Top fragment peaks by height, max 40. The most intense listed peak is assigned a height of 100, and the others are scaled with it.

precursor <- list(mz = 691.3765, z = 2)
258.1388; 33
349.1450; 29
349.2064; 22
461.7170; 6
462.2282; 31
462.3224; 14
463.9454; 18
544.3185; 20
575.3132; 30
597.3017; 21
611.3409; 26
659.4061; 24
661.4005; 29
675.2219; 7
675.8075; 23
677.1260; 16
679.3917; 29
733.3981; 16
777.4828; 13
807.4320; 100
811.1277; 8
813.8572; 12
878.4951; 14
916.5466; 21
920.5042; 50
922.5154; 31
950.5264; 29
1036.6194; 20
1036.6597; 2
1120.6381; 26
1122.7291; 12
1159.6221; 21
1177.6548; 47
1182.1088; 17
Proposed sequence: (+57.02)-FGSLLPIHPVTSG
Posterior probability: 0.85
Modifications: carbamidomethylation on the N-terminus; Calculated mass: 1380.7402 Da; Mass error: -1.2 ppm; Matched intensity: 47%; Cleavages seen: 7 of 12; Precursor neutral mass: 1380.738 Da; Order not fixed by the main ion series: P6-I7, P9-G13
Fragment annotation: {"349.1450": "b_3", "462.2282": "b_4", "544.3185": "int. PIHPV", "575.3132": "b_5", "597.3017": "y_6", "807.4320": "y_8", "920.5042": "y_9", "922.5154": "b_8", "1120.6381": "y_11", "1177.6548": "y_12"}

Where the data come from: Species of origin: Mus musculus. Conditions of this sample: method: nanoLC-MS/MS, timsTOF Pro. The enzyme used for digestion was trypsin.